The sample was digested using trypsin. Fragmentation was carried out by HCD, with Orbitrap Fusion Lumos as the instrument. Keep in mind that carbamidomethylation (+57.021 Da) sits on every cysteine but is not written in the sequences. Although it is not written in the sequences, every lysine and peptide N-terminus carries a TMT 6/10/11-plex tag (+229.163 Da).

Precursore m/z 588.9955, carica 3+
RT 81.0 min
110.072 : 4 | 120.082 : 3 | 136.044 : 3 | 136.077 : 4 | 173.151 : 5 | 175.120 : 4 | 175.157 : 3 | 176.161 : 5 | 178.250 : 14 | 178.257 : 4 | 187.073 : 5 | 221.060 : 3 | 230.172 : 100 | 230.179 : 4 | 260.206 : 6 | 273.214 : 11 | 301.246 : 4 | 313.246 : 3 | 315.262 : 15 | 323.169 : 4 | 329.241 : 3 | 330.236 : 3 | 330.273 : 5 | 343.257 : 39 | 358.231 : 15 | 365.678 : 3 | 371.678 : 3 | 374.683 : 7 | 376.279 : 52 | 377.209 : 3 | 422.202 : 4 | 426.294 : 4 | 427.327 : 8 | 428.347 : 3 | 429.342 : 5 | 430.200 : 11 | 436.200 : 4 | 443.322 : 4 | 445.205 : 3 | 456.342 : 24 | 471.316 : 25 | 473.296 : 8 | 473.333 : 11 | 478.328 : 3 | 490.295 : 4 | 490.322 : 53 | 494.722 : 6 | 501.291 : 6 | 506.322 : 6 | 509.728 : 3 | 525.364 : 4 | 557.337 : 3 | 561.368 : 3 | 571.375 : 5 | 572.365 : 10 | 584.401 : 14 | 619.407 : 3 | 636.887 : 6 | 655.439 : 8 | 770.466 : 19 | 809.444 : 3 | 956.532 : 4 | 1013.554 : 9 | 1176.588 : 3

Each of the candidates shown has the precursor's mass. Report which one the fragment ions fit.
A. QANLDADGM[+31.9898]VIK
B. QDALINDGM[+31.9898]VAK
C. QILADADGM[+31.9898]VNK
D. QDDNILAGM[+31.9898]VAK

The answer is QILADADGM[+31.9898]VNK, option C.

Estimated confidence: 90%
Matched peaks:
230.172	intact tag
330.236	a1+
358.231	b1+
376.279	y1+
443.322	a2+
471.316	b2+
473.296	y2-NH3+
490.322	y2+
572.365	y3-NH3+
584.401	b3+
655.439	b4+
770.466	b5+
809.444	y5+
956.532	b7+
1013.554	b8+
1176.588	b9+